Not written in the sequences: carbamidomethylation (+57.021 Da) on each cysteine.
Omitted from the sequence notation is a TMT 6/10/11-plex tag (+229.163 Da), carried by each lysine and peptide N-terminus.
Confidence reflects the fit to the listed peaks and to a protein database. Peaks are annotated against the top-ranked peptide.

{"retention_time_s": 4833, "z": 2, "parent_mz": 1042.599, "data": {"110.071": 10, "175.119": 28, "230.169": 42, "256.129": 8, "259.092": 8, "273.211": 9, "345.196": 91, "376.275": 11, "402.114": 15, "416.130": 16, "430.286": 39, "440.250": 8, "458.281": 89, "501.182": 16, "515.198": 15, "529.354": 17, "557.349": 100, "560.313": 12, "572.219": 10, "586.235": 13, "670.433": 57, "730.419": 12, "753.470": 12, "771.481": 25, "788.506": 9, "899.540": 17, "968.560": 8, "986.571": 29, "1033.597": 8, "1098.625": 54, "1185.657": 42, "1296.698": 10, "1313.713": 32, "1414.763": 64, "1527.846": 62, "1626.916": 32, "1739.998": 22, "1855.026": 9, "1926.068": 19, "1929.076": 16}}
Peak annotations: y1 +R (175.119); y5 (560.313); y7 +AV (730.419); y11 (1098.625); y12 +S (1185.657); y13 +Q (1313.713); y14 +T (1414.763); y15 +L (1527.846); y16 +V (1626.916); y17 +I (1739.998); b1 +D (345.196); b2 +I (458.281); b3 +V (557.349); b4 +L (670.433); b5 +T (771.481); b6 +Q (899.540); b7 +S (986.571); y13-NH3 (1296.698); b5-H2O (753.470); b7-H2O (968.560); a2 (430.286); a3 (529.354); parent-H2O++ (1033.597); int. SPA (256.129); int. PASLA (440.250); cleaved tag (230.169)
Candidate: DIVLTQSPASLAVSLGQR
Confidence: 99%
Modifications: only the fixed ones
Theoretical neutral mass: 2083.1840 Da
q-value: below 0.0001
Neutral mass: 2083.183 Da

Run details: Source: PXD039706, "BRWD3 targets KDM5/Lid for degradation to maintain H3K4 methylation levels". Sample species: Drosophila melanogaster. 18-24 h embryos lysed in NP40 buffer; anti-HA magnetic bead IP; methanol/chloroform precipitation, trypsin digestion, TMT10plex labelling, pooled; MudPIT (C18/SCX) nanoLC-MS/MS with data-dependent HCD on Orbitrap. Conditions of this sample: material: embryos; time: 18-24 h after egg laying; extract: anti-HA immunoprecipitation; mixed conditions: BRWD3-HA IP and Oregon-R control IP, 3 replicates each. Protease used: trypsin. Spectra from Orbitrap Fusion, fragmentation method HCD.